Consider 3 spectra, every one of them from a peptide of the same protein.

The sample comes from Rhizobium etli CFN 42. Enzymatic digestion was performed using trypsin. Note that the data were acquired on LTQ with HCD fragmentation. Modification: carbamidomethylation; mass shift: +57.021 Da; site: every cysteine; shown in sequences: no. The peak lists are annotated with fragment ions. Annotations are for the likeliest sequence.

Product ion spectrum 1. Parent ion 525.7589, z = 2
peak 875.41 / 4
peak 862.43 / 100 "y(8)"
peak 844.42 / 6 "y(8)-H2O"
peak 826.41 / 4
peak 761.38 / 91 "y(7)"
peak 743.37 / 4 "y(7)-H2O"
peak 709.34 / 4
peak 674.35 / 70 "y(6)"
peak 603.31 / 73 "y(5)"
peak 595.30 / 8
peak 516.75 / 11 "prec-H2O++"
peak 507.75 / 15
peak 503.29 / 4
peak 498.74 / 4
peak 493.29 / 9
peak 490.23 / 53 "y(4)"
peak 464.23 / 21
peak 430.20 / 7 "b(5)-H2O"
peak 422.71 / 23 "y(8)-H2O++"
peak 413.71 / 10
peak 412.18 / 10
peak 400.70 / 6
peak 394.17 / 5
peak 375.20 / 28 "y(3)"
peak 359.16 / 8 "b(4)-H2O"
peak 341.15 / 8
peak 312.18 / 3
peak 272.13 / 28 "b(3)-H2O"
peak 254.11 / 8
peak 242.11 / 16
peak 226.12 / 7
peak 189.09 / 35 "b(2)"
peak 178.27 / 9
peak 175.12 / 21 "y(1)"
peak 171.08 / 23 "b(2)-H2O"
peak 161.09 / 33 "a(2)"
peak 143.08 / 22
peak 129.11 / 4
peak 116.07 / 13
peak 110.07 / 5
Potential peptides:
1. STTSAIDAER (confident)

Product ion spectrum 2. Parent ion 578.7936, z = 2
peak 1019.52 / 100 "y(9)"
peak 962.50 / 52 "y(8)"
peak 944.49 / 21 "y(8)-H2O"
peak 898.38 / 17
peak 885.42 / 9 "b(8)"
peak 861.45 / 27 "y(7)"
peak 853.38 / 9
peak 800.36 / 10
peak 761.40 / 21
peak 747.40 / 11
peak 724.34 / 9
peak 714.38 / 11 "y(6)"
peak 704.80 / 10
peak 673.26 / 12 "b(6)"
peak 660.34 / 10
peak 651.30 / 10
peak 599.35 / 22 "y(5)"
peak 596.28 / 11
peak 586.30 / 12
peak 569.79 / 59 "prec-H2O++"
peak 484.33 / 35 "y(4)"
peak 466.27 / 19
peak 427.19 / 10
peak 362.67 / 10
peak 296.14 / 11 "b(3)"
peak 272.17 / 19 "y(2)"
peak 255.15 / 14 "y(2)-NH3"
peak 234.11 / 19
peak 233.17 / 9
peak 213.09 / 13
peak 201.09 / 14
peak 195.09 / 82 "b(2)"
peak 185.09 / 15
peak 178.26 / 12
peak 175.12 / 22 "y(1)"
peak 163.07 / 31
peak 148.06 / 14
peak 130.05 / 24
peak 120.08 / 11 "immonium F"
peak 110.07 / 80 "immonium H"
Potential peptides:
1. HGTFDDVIPR (confident)

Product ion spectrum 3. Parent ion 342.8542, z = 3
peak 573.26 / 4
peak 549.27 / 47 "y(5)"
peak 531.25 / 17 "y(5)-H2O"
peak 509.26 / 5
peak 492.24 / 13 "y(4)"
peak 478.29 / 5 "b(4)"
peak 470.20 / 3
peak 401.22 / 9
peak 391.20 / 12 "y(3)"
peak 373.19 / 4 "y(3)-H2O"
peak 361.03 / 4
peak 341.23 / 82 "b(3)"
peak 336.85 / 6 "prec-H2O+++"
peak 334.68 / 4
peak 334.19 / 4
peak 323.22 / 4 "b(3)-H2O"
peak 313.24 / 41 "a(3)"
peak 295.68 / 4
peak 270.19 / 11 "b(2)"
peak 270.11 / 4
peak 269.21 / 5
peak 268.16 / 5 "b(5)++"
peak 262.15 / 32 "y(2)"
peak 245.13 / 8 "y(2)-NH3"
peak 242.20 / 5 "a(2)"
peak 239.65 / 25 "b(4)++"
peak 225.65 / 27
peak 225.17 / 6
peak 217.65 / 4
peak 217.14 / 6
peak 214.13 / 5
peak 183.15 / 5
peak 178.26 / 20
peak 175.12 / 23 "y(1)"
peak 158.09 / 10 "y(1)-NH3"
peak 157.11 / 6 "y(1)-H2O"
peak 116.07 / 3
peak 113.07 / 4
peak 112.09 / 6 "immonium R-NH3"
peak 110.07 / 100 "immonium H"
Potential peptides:
1. RIAHGTESR (confident)

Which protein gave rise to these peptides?
Alpha-1,4-glucan:maltose-1-phosphate maltosyltransferase (glgE, Q2JZ19).

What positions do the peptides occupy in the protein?
RIAHGTESR (248-256), STTSAIDAER (605-614), HGTFDDVIPR (637-646).

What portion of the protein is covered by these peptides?
29/1075 residues (3%).